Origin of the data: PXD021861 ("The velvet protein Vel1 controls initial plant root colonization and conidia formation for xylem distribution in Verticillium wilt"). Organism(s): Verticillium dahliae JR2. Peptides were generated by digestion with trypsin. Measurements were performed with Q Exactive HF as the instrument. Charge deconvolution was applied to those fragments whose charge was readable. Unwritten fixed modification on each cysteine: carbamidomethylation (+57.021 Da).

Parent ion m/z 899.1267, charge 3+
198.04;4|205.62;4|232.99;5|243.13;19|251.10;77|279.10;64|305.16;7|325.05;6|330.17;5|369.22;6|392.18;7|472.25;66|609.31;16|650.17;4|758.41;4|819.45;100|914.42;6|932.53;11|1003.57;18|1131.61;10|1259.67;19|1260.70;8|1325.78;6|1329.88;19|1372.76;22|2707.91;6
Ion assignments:
243.13,int(IE)
251.10,a2
279.10,b2
305.16,y5^2
392.18,b3
472.25,y4
609.31,y5
819.45,y7
932.53,y8
1003.57,y9
1131.61,y10
1259.67,y11
1372.76,y12
Rank 1: DYIEASSDLDTLLQQALPLHPAER
Estimated probability: 90%
Modifications: none
Elemental formula: C118H187N31O41
Calculated monoisotopic mass: 2694.3501 Da
Error: +3.0 ppm
Share of listed intensity explained: 84%
Measured neutral mass: 2694.358 Da